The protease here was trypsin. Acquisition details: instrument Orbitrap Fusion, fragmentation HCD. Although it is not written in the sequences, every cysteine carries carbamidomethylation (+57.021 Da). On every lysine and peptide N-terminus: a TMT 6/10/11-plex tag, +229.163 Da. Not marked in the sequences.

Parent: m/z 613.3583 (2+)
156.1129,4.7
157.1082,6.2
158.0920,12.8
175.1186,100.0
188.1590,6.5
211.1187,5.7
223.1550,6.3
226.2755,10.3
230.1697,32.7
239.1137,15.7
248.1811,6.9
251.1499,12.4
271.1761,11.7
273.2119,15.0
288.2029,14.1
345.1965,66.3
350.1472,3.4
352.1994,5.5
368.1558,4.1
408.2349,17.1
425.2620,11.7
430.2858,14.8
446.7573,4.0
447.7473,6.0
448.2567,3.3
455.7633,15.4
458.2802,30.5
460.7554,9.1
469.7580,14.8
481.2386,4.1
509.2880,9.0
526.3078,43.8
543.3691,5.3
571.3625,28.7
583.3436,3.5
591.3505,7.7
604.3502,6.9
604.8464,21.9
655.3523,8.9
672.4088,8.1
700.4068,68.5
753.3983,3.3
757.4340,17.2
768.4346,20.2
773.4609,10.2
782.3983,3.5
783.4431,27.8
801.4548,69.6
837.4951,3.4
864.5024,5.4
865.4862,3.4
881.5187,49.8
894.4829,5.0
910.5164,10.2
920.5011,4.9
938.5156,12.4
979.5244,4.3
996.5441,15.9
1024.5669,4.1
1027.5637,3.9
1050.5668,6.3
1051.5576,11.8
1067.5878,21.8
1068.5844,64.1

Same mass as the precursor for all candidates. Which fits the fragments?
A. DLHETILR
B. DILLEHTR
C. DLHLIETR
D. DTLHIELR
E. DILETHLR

E - DILETHLR.

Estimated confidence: confident
Fragment annotation: y1 175.1186 | b5 801.4548 | b4 700.4068 | b1 345.1965 | y7 881.5187 | y4 526.3078 | whole tag 230.1697 | b2 458.2802 | b3 571.3625 | b5-H2O 783.4431 | p-NH3²⁺ 604.8464 | y6 768.4346 | y3-NH3 408.2349 | internal TH 239.1137 | b6²⁺ 469.7580 | a2 430.2858 | y2 288.2029 | y1-NH3 158.0920 | b6 938.5156 | internal HL 251.1499 | y3 425.2620 | y2-NH3 271.1761 | a6 910.5164 | a5 773.4609 | b6-H2O²⁺ 460.7554 | y5 655.3523 | a4 672.4088 | p-H2O²⁺ 604.3502 | internal HL-CO 223.1550 | y1-H2O 157.1082 | internal TH-CO 211.1187 | internal THL 352.1994 | a3 543.3691 | b6-H2O 920.5011 | internal ETH 368.1558 | internal LETH 481.2386 | internal ETH-H2O 350.1472